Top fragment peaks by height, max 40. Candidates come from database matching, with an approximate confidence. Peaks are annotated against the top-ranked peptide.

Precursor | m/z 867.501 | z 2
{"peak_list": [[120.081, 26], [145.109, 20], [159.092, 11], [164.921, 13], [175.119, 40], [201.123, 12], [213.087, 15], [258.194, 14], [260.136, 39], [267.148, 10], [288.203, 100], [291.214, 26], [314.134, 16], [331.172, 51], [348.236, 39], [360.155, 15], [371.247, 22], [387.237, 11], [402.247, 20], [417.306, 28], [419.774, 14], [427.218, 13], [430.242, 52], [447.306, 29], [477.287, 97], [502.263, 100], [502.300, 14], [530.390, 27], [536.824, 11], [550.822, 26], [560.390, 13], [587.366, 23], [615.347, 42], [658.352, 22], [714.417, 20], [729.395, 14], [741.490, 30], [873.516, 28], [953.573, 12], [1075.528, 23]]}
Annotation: 291.214 [y1 +K(+144.10)] | 348.236 [y2 +G] | 447.306 [y3 +V] | 560.390 [y4 +I] | 873.516 [y7 +PSE] | 258.194 [b1 +(+144.10)-L] | 387.237 [b2 +E] | 502.263 [b3 +D] | 615.347 [b4 +L] | 714.417 [b5 +V] | 314.134 [PSE internal] | 427.218 [PSEI internal] | 120.081 [immonium F] | 145.109 [tag ion]
Peptide matches:
1) (+144.10)-LEDLVFPSEIVGK(+144.10) | confident
PTMs: an iTRAQ 4-plex tag on the N-terminus and an iTRAQ 4-plex tag on K13
Molecular formula: C75[13C]6H132N16[15N]2O23
Explained intensity: 35%
Source protein: Small ribosomal subunit protein eS7 (Rps7, P62082)
Species: Mus musculus
Specificity: one end was not made by the enzyme

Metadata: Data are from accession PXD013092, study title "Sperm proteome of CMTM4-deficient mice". This one is from Mus musculus. Proteins were digested with trypsin. What were the spectra measured on? Q Exactive.